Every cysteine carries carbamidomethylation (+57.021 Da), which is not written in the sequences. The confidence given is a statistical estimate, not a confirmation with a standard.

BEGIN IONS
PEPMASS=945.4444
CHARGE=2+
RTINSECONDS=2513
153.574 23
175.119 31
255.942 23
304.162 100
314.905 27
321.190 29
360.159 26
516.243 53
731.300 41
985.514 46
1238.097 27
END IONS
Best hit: MLDAEDMVNQVKPDER (90%)
Precursor mass error: +4.4 ppm | Intensity explained: 60% | Bond coverage: 5 of 15 | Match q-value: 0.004 | Measured neutral mass: 1888.874 Da | Residues the ladder does not order: M1-D3, A4-V8, N9-K12, P13-D14
Labelled peaks: [(175.119, "y1"), (304.162, "y2"), (360.159, "b3"), (516.243, "y4"), (985.514, "y8")]

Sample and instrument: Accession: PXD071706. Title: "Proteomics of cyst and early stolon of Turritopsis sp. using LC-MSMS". Cysts and early stolons lysed, reduced/alkylated, proteolytically digested and cleaned up; label-free LC-MS/MS on an Orbitrap instrument; data processed in Proteome Discoverer. Sample details: organism: Turritopsis sp; material: early stolon; treatment: mechanical injury. Enzymatic digestion was performed using trypsin. The fragmentation method was HCD, and the measurements were made on LTQ Orbitrap.